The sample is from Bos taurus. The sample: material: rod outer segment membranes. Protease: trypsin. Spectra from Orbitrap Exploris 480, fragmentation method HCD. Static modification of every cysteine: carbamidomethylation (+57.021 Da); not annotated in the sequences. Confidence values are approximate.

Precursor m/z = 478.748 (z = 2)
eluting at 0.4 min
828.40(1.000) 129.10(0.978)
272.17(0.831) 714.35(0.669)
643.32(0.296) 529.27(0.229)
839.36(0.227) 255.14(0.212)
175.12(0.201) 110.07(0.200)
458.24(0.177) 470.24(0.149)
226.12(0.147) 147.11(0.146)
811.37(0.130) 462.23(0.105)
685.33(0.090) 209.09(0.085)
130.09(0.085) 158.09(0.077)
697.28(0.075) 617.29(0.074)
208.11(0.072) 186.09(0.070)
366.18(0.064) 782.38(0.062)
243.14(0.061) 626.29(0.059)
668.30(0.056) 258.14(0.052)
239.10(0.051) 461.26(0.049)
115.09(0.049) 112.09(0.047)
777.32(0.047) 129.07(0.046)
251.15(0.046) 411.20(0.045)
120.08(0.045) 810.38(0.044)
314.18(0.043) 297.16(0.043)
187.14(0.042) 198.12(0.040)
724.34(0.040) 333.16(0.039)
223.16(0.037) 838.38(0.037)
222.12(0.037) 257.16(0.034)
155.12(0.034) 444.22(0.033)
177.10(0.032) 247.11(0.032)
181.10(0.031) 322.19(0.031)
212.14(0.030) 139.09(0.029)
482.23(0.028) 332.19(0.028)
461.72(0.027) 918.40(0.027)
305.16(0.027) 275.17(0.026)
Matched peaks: y1 = 175.12, y2 = 272.17, y4 = 458.24, y5 = 529.27, y6 = 643.32, y7 = 714.35, y8 = 828.40, b2 = 243.14, b3 = 314.18, b7 = 685.33, b8 = 782.38, y1-NH3 = 158.09, y2-NH3 = 255.14, y6-NH3 = 626.29, y8-H2O = 810.38, y8-NH3 = 811.37, b2-NH3 = 226.12, b3-NH3 = 297.16, b4-NH3 = 411.20, b5-NH3 = 482.23, b7-NH3 = 668.30, p-NH3++ = 470.24, int AG = 129.07, int NA = 186.09, immonium R-NH3 = 112.09
Candidate: KNANAGEPR, 0.99
PTMs: none; Elemental formula: C38H65N15O14; Monoisotopic mass: 955.4835 Da; Matched intensity: 61%; Backbone bonds with an ion: 7 of 8; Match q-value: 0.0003; From protein: Sodium/potassium-transporting ATPase subunit alpha-1 (ATP1A1, Q08DA1); Location: 492-500; Organism: Bos taurus; Observed mass: 955.481 Da; Termini: one end was not made by the enzyme; Residues the ladder does not order: G6-E7